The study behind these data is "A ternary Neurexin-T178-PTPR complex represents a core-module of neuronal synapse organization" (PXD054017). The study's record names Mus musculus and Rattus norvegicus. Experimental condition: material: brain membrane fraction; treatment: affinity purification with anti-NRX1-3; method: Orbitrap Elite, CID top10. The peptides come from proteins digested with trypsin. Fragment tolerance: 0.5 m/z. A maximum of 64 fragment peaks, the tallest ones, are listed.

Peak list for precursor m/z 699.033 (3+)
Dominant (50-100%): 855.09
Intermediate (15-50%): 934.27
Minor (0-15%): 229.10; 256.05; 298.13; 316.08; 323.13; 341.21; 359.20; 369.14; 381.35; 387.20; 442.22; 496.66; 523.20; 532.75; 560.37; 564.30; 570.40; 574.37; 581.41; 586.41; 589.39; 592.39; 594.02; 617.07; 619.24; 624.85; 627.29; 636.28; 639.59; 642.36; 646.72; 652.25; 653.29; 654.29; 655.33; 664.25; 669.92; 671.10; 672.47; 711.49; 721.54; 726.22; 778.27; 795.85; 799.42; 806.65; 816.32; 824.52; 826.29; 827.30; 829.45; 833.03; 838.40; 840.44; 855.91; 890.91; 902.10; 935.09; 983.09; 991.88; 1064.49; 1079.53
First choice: IDSAPGLGD[Carbamidomethyl]FLQLHIEQGK 50%; IDSAPGLGDFLQLH[Carbamidomethyl]IEQGK 15%
Observed mass: 2094.077 Da
Explained peaks for the first candidate:
y12++ 721.54
y13++ 778.27
y15++ 855.09
y15+++ 570.40
y17++ 934.27
y18++ 991.88
b2 229.10
b4 387.20
b7 654.29
b3-H2O 298.13
b4-H2O 369.14